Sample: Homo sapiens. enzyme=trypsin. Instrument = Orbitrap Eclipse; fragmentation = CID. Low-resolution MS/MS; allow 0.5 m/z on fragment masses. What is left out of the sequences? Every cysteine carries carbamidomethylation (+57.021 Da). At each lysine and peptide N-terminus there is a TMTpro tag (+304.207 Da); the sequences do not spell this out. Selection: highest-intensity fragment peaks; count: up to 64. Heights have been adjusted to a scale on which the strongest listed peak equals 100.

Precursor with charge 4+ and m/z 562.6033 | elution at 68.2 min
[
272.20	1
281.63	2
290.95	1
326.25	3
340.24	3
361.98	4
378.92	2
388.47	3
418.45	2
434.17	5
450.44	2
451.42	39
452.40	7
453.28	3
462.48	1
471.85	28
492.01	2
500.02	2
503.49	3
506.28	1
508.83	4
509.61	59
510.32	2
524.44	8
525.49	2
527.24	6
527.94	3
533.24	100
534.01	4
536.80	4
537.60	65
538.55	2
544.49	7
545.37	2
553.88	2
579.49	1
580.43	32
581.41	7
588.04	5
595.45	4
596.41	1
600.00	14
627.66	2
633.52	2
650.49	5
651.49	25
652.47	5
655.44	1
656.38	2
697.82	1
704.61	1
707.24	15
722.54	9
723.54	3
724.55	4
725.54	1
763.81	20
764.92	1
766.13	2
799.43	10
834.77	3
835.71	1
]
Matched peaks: y1 (451.42), y2 (580.43), y3 (651.49), y3++ (326.25), y4 (722.54), y8++ (588.04), b3 (544.49), b5++ (537.60), b7++ (650.49), b8++ (707.24), b9++ (763.81), b10++ (799.43), b11++ (834.77), y3-H2O (633.52), y1 iso1 (452.40), b3 iso1 (545.37), y2 iso1 (581.41), y3 iso1 (652.47), y4 iso1 (723.54)
Candidates:
  APAPKPELIAAEK	high, 99%
Chemical formula: C85[13C]21H178N18[15N]6O27; Theoretical neutral mass: 2246.3820 Da; Precursor error: +0.9 ppm; Backbone bonds with an ion: 8 of 12; Protein: CD2-associated protein (CD2AP, Q9Y5K6); Organism: Homo sapiens; Residues the ladder does not order: A1-A3, P4-K5, P6-E7